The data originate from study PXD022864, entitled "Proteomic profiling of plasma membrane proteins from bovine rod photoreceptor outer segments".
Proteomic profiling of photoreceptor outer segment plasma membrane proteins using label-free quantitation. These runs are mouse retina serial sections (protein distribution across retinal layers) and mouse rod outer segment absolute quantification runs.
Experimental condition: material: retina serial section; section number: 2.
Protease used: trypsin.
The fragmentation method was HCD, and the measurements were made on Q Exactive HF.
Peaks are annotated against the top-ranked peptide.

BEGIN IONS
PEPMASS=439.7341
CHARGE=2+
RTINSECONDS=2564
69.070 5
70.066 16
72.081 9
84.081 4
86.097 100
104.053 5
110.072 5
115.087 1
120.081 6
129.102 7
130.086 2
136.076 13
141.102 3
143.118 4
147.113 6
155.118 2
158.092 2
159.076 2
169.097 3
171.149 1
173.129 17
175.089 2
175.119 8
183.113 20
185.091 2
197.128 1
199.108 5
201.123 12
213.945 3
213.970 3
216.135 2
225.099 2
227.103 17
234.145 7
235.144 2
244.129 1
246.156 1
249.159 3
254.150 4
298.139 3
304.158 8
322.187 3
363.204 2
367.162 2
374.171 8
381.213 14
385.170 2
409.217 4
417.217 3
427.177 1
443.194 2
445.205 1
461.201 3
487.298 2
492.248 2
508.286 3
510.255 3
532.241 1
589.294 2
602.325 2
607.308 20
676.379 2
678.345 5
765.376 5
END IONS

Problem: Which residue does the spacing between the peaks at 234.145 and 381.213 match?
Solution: With a residue mass of 147.068, phenylalanine (F) matches the gap of 147.068.

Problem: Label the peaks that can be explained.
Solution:
147.113  y1+
234.145  y2+
381.213  y3+
510.255  y4+
607.308  y5+
304.158  y5++
678.345  y6+
765.376  y7+
201.123  b2+
129.102  y1-H2O+
130.086  y1-NH3+
216.135  y2-H2O+
363.204  y3-H2O+
492.248  y4-H2O+
589.294  y5-H2O+
183.113  b2-H2O+
254.150  b3-H2O+
173.129  a2+
141.102  internal AP-CO
159.076  internal SA
169.097  internal AP
199.108  internal PE-CO
227.103  internal PE
298.139  internal APE
374.171  internal PEF
385.170  internal SAPE
445.205  internal APEF
461.201  internal PEFS
70.066  immonium P
84.081  immonium K-NH3
86.097  immonium L/I
120.081  immonium F

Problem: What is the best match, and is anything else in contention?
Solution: ISAPEFSK 99%